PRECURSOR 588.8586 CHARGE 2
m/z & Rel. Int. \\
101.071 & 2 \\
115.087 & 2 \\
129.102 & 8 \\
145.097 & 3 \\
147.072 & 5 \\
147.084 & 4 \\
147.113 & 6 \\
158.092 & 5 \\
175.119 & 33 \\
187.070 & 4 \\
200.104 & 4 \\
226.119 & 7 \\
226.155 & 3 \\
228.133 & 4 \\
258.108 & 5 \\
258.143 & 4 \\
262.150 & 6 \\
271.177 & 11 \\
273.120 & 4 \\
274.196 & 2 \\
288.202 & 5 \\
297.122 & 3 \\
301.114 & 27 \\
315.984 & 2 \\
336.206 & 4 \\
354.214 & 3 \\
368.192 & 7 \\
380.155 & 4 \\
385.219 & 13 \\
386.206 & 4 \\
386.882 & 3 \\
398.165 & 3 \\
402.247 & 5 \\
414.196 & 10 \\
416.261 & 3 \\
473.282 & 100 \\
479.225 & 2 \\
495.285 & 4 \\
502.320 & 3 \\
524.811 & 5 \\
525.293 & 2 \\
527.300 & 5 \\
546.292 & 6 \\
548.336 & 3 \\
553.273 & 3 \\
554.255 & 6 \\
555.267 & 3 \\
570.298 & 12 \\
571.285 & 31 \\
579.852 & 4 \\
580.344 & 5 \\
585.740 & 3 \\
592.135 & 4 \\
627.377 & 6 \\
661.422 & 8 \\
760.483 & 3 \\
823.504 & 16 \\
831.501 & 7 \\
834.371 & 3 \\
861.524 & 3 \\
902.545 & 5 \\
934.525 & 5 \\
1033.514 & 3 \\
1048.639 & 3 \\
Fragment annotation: 147.11 y1 +K, 627.38 y6, 823.50 y8 +PV, 524.81 y10(2+) +PQ, 226.16 b2 +KP, 354.21 b3 +Q, 416.26 b8(2+), 902.55 b9 +A, 129.10 y1-H2O, 258.14 y2-NH3, 336.21 b3-H2O, 579.85 parent-H2O(2+), 580.34 parent-NH3(2+), 101.07 Q immonium
Suggested sequence: KPQPVPLAAQK
Match probability: 99%
Molecular formula: C54H93N15O14 | Mass error: +0.0 ppm | Share of listed intensity explained: 15% | Cleavages seen: 7 of 10 | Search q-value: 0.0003 | Observed mass: 1175.703 Da

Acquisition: Sample conditions: organism: Saccharomyces cerevisiae. The digesting enzyme was trypsin. The peptide ions were fragmented by HCD.